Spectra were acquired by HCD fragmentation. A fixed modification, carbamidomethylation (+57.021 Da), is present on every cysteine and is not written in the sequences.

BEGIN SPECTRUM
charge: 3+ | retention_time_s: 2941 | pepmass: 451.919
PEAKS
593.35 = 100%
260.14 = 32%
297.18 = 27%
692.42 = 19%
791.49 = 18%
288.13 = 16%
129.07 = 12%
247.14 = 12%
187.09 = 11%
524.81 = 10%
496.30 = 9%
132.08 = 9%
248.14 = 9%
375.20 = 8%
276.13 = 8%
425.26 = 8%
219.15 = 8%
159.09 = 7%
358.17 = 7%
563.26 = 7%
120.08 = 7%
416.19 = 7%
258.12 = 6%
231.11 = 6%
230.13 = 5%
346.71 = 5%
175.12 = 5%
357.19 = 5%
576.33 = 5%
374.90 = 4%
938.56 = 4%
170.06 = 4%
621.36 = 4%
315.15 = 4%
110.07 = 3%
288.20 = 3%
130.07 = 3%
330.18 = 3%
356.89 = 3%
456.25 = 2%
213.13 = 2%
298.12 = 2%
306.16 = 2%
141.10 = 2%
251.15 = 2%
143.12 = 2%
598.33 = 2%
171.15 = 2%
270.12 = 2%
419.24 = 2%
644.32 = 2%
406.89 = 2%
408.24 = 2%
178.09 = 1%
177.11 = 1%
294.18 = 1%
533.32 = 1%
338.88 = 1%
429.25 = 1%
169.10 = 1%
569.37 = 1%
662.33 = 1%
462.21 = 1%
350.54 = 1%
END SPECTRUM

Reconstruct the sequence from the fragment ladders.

Precursor neutral mass is 1352.735 Da (m/z 451.919, charge state 3+).

y-ion series, C-terminus onward, starting at 19.018 (water plus a proton):
y1 175.12: +156.10 = R
y2 288.20: +113.08 = L/I
y3 425.26: +137.06 = H
y4 496.30: +71.04 = A
y5 593.35: +97.05 = P
y6 692.42: +99.07 = V
y7 791.49: +99.07 = V
y8 938.56: +147.07 = F
From the last y ion up to MH+: 415.18 = an unread stretch

The b ladder begins at 1.007 (a proton) and is read from the N-terminus:
b2 288.13: +287.12 = a gap, perhaps M + R, or T + W
b3 416.19: +128.06 = Q
b4 563.26: +147.07 = F
b5 662.33: +99.07 = V

Reading, N- to C-terminus: [287.12 Da]QFVVPAHLR (unresolved stretches are given as masses). Any L could be I.

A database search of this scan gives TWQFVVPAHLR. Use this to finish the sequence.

- TW: calculated 287.127, observed 287.12
Its calculated mass is 1352.735 Da, and the precursor gives 1352.735.

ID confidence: 99%
Identified fragments: y1+ at 175.12; y2+ at 288.20; y3+ at 425.26; y3++ at 213.13; y4+ at 496.30; y5+ at 593.35; y5++ at 297.18; y6+ at 692.42; y6++ at 346.71; y7+ at 791.49; y8+ at 938.56; b2+ at 288.13; b3+ at 416.19; b4+ at 563.26; b5+ at 662.33; y3-NH3+ at 408.24; y5-NH3+ at 576.33; b2-H2O+ at 270.12; b5-H2O+ at 644.32; a2+ at 260.14; internal PA-CO at 141.10; internal PA at 169.10; internal FV-CO at 219.15; internal FV at 247.14; internal QF-CO at 248.14; internal HL at 251.15; internal QF at 276.13; internal PAH at 306.16; internal WQ at 315.15; internal QFV at 375.20; internal PAHL at 419.24; internal WQF at 462.21; imm(H) at 110.07; imm(F) at 120.08; imm(W) at 159.09